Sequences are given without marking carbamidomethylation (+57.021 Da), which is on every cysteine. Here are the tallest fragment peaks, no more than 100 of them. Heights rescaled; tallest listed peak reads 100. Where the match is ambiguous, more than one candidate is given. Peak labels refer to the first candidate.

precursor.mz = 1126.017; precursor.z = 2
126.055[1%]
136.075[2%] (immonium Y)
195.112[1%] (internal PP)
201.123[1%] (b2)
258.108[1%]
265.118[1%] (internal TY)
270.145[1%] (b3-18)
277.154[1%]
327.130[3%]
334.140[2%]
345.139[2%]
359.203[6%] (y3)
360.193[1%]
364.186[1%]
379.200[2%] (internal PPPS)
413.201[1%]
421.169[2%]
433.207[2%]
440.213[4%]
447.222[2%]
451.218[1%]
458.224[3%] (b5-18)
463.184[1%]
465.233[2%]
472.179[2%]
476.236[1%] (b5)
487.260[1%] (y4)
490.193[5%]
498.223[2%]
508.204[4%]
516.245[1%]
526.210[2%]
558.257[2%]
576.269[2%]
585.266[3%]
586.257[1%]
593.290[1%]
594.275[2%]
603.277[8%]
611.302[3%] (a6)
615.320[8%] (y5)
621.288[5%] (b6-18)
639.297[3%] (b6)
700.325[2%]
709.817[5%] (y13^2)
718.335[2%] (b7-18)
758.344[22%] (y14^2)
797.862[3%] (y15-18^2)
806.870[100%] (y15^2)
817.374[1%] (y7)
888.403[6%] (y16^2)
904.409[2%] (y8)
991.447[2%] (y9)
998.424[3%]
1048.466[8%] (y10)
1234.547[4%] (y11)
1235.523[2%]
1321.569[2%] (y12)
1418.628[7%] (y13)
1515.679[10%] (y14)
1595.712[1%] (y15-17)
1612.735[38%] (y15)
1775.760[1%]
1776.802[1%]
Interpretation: LSSSTYPPPSWGSSSDQQPSR, probability 0.99
Modified residues: none
Calculated monoisotopic mass: 2250.0189 Da
Protein match: Serine/threonine-protein kinase PAK 5 (PAK5, Q9P286)
Neutral mass: 2250.019 Da

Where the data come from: The material is from Homo sapiens. Fragment ions were generated by HCD.